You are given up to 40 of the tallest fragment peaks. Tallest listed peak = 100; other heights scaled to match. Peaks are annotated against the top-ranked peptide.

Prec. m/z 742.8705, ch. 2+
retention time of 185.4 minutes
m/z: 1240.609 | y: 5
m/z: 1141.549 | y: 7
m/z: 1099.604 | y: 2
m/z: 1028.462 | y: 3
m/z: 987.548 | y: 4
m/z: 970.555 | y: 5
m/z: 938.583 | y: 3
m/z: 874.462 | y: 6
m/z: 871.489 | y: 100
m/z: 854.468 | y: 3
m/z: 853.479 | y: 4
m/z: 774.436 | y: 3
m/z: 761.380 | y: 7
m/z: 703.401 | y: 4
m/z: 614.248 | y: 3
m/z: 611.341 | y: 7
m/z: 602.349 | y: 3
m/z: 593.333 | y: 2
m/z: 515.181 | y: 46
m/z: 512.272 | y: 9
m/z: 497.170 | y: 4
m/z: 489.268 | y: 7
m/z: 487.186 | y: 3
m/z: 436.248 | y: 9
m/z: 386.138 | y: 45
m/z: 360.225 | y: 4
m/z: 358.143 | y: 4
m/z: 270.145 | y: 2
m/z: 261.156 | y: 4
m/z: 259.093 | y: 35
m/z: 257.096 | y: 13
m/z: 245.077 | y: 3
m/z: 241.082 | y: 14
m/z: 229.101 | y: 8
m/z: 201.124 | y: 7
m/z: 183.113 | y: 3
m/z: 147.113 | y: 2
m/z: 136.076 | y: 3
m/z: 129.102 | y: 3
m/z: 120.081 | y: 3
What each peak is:
| m/z | ion |
|---|---|
| 129.102 | y1-H2O |
| 147.113 | y1 |
| 229.101 | a2 |
| 241.082 | int. EE-H2O |
| 257.096 | b2 |
| 259.093 | int. EE |
| 261.156 | y2 |
| 270.145 | int. PAT |
| 358.143 | a3 |
| 360.225 | y3 |
| 386.138 | b3 |
| 436.248 | y8++ |
| 487.186 | a4 |
| 489.268 | y4 |
| 497.170 | b4-H2O |
| 512.272 | int. PATIE |
| 515.181 | b4 |
| 602.349 | y5 |
| 611.341 | int. PATIEV |
| 614.248 | b5 |
| 703.401 | y6 |
| 774.436 | y7 |
| 853.479 | y8-H2O |
| 854.468 | y8-NH3 |
| 871.489 | y8 |
| 970.555 | y9 |
| 1099.604 | y10 |
Best match: C(pyrocam)LEEVPATIEVNK 75%
Measured neutral mass: 1483.726 Da

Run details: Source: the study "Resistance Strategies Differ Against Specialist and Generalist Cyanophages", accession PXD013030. The peptides come from proteins digested with trypsin. Fragmentation by HCD; spectra measured on Q Exactive.